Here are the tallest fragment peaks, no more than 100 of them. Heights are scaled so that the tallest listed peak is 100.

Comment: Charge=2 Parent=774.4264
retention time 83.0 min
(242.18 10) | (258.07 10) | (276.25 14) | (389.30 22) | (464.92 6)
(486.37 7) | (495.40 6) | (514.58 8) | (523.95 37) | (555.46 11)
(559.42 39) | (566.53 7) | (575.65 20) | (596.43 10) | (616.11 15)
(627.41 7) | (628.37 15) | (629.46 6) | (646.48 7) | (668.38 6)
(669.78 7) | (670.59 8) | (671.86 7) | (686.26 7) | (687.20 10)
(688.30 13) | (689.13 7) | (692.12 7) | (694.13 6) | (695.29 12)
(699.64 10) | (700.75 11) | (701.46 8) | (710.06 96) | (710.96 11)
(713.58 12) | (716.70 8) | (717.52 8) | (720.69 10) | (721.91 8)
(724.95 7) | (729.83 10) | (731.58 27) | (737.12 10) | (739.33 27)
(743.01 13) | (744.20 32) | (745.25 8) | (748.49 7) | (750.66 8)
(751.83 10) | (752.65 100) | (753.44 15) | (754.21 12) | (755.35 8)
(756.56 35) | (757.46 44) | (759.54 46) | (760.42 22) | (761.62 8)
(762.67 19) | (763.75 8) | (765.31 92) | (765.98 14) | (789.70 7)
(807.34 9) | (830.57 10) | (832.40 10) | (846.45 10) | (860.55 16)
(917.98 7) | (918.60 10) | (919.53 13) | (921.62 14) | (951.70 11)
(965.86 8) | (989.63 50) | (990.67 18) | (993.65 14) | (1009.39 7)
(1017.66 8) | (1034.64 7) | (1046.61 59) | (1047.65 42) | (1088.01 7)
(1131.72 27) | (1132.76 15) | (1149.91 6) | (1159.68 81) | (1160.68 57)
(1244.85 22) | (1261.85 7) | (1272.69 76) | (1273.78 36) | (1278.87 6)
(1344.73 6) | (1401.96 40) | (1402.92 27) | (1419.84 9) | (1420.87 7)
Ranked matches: {"VIE[+57.0215]RFSAEGIIEK": "35%", "[+57.0215]-VIERFSAEGIIEK": "20%"}
Too few site-determining ions to place the modification firmly.
Ion assignments (first sequence):
mz,ion
276.25,y2
389.30,y3
523.95,b9(2+)
555.46,b4
559.42,y5
575.65,y10(2+)
668.38,y11(2+)
670.59,y6-H2O
701.46,b12(2+)
724.95,y12(2+)
759.54,y7
760.42,y7+i
765.31,parent-H2O(2+)
846.45,y8
860.55,b7
989.63,b8
990.67,b8+i
993.65,y9
1046.61,b9
1047.65,b9+i
1131.72,y10-H2O or a10
1159.68,b10
1160.68,b10+i
1272.69,b11
1273.78,b11+i
1401.96,b12
1402.92,b12+i

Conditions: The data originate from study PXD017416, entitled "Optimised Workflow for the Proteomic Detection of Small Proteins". The analysed material came from Bacillus subtilis subsp. subtilis str. 168. Experimental condition: strain: 168 trp+; material: cells; extract: Lys-C digest; method: LTQ Orbitrap Elite, CID. Note that fragmentation was by CID. Fragment m/z values are accurate only to about 0.5.